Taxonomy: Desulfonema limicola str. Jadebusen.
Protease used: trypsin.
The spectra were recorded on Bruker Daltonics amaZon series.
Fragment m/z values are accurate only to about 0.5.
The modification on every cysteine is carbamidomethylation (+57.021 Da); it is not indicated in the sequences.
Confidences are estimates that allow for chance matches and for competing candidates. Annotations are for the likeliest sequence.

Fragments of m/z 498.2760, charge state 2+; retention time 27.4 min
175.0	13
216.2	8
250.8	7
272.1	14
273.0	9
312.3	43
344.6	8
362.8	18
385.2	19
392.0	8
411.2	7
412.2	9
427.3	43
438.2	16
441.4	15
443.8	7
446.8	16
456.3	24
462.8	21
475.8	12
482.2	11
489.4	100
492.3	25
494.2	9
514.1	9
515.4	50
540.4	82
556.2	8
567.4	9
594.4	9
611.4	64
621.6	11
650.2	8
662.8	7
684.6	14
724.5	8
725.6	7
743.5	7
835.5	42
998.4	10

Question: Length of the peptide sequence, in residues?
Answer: The peptide has 9 residues.

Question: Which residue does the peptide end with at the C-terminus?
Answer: Arginine (R).

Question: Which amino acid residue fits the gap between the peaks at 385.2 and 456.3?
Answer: The residue matching the gap of 71.1 is alanine (A), residue mass 71.0.

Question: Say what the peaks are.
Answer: 175.0 -> y1 +R; 312.3 -> y2 +H; 441.4 -> y3 +E; 540.4 -> y4 +V; 611.4 -> y5 +A; 724.5 -> y6 +L; 362.8 -> y6(2+); 427.3 -> y7(2+) +E; 462.8 -> y8(2+) +A; 272.1 -> b3 +AAE; 385.2 -> b4 +L; 456.3 -> b5 +A; 684.6 -> b7 +VE; 411.2 -> b8(2+) +H; 594.4 -> y5-17; 438.2 -> b5-18; 489.4 -> precursor-18(2+)

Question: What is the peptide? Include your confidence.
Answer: AAELAVEHR - 99%